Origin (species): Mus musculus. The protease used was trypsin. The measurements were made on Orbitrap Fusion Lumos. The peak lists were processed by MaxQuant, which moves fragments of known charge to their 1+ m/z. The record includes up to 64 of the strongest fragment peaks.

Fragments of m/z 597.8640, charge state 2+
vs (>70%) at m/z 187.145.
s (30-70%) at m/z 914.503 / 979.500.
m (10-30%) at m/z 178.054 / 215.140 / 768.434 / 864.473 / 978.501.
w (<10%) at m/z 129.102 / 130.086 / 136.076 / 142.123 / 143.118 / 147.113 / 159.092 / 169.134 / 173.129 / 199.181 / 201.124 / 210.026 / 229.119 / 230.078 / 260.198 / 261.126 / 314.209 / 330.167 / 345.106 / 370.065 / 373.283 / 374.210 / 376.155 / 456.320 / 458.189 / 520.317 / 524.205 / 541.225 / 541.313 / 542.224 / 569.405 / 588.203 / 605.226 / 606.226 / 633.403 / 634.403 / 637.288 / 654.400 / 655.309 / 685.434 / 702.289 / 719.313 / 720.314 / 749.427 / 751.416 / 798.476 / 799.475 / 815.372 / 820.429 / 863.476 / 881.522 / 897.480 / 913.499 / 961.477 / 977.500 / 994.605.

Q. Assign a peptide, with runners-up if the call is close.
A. SLLLNLGSHIK
Confidence in the match: near certain
Other contenders: none in contention

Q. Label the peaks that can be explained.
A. 129.10 -> y1-H2O | 130.09 -> y1-NH3 | 147.11 -> y1 | 173.13 -> a2 | 201.12 -> b2 | 260.20 -> y2 | 314.21 -> b3 | 541.31 -> y5 | 654.40 -> y6 | 751.42 -> y7-NH3 | 768.43 -> y7 | 798.48 -> b8 | 881.52 -> y8 | 994.61 -> y9

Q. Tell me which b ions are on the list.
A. b2, b3 and b8.

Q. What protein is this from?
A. HEAT repeat-containing protein 1 (Heatr1, G3X9B1), residues 922 to 932.

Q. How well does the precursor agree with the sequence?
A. The error is +0.2 ppm relative to the theoretical m/z of 597.8639.

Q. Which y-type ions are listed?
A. y1, y2, y5, y6, y7, y8 and y9.